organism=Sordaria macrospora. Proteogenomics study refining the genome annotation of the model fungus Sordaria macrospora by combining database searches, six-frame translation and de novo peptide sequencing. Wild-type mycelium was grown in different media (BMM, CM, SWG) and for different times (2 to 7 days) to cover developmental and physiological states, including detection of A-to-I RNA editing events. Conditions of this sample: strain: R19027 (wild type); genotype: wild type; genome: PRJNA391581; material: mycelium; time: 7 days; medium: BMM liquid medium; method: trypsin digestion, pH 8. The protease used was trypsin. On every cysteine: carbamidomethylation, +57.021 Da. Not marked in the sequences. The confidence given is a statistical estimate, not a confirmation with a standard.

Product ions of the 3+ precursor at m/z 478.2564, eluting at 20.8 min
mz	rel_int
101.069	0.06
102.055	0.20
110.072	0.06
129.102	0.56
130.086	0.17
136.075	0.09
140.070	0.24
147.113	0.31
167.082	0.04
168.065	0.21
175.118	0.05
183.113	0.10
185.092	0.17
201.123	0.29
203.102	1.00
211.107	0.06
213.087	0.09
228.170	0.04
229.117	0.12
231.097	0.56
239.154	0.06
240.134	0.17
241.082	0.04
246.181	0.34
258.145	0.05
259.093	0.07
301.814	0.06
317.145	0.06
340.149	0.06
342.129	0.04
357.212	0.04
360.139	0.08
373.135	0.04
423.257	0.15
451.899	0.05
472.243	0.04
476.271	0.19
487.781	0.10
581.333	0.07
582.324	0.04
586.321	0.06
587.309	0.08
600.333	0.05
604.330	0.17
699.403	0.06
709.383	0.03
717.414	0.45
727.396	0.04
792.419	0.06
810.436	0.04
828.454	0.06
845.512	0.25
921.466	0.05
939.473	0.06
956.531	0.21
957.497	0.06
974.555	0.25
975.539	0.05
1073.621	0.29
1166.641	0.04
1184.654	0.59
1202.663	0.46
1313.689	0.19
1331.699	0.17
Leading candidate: TEEVEKLQTEVK (confidence 0.99)
Modified residues: none
Theoretical neutral mass: 1431.7457 Da
Mass error: +1.2 ppm
Intensity explained: 80%
Source protein: GRIP domain-containing protein (SMACR_06837, A0A8S8ZL06)
Location: 317-328
Order taken from the database: T9-E10
Fragment annotation: 101.069 immonium Q; 102.055 immonium E; 129.102 y1-H2O; 130.086 y1-NH3; 147.113 y1; 201.123 internal EV-CO; 203.102 a2; 211.107 internal EV-H2O; 213.087 b2-H2O; 228.170 y2-H2O; 229.117 internal EV; 231.097 b2; 240.134 internal EK-H2O; 241.082 internal EE-H2O; 246.181 y2; 258.145 internal EK; 259.093 internal EE; 342.129 b3-H2O; 357.212 y3-H2O; 360.139 b3; 423.257 y7²⁺; 472.243 internal LQTE; 476.271 y4; 487.781 y8²⁺; 586.321 y5-H2O; 587.309 y5-NH3; 604.330 y5; 699.403 y6-H2O; 717.414 y6; 845.512 y7; 939.473 b8-H2O; 957.497 b8; 974.555 y8; 1073.621 y9; 1184.654 y10-H2O; 1202.663 y10; 1313.689 y11-H2O; 1331.699 y11